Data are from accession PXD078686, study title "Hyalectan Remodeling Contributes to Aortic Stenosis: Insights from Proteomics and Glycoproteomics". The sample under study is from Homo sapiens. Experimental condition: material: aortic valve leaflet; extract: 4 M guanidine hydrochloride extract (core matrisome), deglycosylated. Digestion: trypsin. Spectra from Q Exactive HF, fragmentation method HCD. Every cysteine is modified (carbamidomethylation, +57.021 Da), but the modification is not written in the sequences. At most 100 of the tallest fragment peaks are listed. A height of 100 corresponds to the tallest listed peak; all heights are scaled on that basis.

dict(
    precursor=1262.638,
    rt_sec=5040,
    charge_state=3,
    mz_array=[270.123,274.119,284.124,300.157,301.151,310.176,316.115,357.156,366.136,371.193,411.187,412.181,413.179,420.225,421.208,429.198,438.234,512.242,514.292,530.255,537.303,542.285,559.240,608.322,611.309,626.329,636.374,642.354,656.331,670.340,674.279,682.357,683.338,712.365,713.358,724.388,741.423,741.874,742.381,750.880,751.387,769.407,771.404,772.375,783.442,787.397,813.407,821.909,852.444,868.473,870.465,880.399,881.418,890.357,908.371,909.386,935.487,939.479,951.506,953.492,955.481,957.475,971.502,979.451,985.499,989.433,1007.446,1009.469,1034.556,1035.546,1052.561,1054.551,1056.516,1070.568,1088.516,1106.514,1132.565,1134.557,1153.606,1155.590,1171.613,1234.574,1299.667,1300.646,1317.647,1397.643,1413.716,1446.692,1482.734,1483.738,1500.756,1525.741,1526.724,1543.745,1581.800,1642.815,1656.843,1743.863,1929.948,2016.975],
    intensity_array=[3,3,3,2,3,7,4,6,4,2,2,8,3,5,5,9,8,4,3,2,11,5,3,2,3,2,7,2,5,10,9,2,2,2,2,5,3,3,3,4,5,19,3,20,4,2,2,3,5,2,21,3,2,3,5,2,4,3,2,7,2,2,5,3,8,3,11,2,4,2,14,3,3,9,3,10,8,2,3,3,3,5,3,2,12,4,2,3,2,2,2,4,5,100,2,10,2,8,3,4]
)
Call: LGEELQVTTVTQNSVGLSWTVPEGQFDSFVVQYK
Reliability: 99%
Elemental formula: C171H261N41O56
Matched intensity: 71%
From protein: Tenascin-X (TNXB, P22105)
Position in protein: 1778-1811
Neutral mass: 3784.892 Da
Stretches of unproven order: L1-E3, V15-G16, G24-Q25, D27-S28, Y33-K34
Annotation: y13 at 1543.745 | b8 at 870.465 | y13 2+ at 772.375 | b7 at 769.407 | b10-H2O at 1052.561 | y11 at 1317.647 | y4 at 537.303 | b6 at 670.340 | y14 at 1642.815 | b4 at 429.198 | internal PEGQFD at 674.279 | b10 at 1070.568 | y9 at 1132.565 | y15 at 1743.863 | internal PEGQ at 412.181 | y8 at 985.499 | y3 at 438.234 | y2 at 310.176 | b9-H2O at 953.492 | y5 at 636.374 | y3-NH3 at 421.208 | b5 at 542.285 | y13-NH3 at 1526.724 | b9 at 971.502 | y3-H2O at 420.225 | b8-H2O at 852.444 | y6 at 783.442 | y17 at 2016.975 | internal GEE at 316.115 | y13-H2O at 1525.741 | y12 at 1446.692 | b11 at 1171.613 | internal SW at 274.119 | internal PEG at 284.124 | y16 at 1929.948 | y18-H2O 2+ at 1056.516 | y14 2+ at 821.909 | b11-H2O at 1153.606 | b12 at 1299.667 | internal NSV at 301.151 | y14-NH3 2+ at 813.407 | b14 at 1500.756 | b15-H2O at 1581.800 | b13 at 1413.716 | b4-H2O at 411.187 | b14-NH3 at 1483.738 | b16 at 1656.843 | b14-H2O at 1482.734 | b3 at 300.157 | y20-H2O 2+ at 1134.557 | internal ELQ at 371.193